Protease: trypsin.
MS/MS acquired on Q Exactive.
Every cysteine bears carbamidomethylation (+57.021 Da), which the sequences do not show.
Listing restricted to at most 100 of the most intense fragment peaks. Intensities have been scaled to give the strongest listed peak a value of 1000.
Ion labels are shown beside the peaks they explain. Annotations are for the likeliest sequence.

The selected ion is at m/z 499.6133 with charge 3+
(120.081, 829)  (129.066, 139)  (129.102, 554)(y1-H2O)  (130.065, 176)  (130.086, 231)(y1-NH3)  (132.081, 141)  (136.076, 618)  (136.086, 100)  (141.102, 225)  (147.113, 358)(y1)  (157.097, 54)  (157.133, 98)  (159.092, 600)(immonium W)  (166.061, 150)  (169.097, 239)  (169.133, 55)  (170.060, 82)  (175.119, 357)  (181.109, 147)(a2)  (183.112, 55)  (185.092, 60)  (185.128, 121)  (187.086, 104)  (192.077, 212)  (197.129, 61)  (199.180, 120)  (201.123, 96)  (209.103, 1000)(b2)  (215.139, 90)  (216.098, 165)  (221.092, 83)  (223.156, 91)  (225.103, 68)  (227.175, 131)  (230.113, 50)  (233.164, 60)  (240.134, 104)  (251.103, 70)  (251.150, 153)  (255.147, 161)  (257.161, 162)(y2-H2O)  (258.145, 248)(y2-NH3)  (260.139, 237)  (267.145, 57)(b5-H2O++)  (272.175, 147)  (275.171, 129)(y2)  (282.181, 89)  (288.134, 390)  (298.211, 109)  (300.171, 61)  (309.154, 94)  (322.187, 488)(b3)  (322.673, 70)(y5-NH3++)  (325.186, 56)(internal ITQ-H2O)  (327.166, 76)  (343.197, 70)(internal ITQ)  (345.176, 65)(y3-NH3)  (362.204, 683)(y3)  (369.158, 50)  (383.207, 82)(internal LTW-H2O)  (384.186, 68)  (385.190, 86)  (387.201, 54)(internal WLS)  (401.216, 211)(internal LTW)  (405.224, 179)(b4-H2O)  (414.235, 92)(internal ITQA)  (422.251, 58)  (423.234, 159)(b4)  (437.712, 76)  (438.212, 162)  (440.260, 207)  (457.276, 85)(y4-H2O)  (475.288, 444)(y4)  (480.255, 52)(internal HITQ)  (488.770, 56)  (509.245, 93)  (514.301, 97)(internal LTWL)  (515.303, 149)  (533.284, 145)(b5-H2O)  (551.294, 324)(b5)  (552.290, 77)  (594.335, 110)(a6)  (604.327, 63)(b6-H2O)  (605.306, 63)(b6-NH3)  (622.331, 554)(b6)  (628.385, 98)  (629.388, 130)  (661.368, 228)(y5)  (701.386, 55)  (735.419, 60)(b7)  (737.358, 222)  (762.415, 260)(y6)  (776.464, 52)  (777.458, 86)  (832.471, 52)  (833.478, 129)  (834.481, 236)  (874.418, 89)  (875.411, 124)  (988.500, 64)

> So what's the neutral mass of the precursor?
Subtract 1.00728 from the m/z and multiply the result by 3: 1495.818 Da.

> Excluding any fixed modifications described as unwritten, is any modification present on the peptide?
Modifications to report: none.

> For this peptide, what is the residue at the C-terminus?
That is lysine (K).

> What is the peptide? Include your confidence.
* AHITQALTWLSQK (firm, 99%)

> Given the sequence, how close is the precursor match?
Error +2.2 ppm vs. calculated m/z 499.6122.

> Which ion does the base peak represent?
m/z 209.103 is labelled b2, which refers to the first 2 residues (AH), charge 1+.

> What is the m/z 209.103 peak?
At m/z 209.103: b2, corresponding to the first 2 residues (AH), charge 1+.